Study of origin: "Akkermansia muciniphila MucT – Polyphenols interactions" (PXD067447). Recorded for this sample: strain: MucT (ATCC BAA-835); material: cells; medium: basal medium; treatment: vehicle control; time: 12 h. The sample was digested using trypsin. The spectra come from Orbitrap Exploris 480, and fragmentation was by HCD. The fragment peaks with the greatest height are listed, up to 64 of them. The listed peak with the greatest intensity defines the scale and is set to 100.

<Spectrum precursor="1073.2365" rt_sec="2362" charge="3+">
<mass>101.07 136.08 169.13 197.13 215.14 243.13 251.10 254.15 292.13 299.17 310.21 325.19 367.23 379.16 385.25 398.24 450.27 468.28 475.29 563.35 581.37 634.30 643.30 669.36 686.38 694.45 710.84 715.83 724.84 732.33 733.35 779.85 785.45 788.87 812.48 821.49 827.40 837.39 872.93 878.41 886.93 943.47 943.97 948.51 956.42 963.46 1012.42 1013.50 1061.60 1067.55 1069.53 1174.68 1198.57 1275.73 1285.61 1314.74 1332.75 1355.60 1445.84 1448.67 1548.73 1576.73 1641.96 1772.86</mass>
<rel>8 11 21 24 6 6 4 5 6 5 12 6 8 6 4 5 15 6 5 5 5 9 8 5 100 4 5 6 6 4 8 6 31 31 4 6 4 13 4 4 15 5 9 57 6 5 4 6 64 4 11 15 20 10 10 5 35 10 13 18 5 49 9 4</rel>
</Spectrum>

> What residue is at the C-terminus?
Lysine, i.e. K.

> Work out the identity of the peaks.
[(475.29, "y5"), (686.38, "y7"), (785.45, "y8"), (948.51, "y9"), (1061.60, "y10"), (1174.68, "y11"), (1275.73, "y12"), (1332.75, "y13"), (1445.84, "y14"), (1641.96, "y16"), (821.49, "y16++"), (243.13, "b2"), (827.40, "b7"), (1069.53, "b9"), (1198.57, "b10"), (1285.61, "b11"), (643.30, "b11++"), (1448.67, "b12"), (724.84, "b12++"), (1576.73, "b13"), (788.87, "b13++"), (837.39, "b14++"), (1772.86, "b15"), (886.93, "b15++"), (943.47, "b16++"), (669.36, "y7-NH3"), (1314.74, "y13-H2O"), (812.48, "y16-H2O++"), (634.30, "b11-H2O++"), (715.83, "b12-H2O++"), (779.85, "b13-H2O++"), (878.41, "b15-NH3++"), (963.46, "b17-NH3++"), (1013.50, "b18-H2O++"), (215.14, "a2"), (1548.73, "a13"), (1067.55, "precursor-NH3+++"), (169.13, "int PV-CO"), (197.13, "int PV"), (251.10, "int SY"), (292.13, "int YQ"), (310.21, "int PVI"), (325.19, "int QPV"), (367.23, "int PVIG"), (379.16, "int SYQ"), (385.25, "int IGTI"), (468.28, "int PVIGT"), (581.37, "int PVIGTI"), (101.07, "imm Q"), (136.08, "imm Y"), (943.97, "b16++ 13C")]

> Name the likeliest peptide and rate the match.
IENEQGRELESYQPVIGTILYVPNGGTIK
Est. probability: 90%

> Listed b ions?
b2, b7, b9, b10, b11, b12, b13, b14, b15 and b16.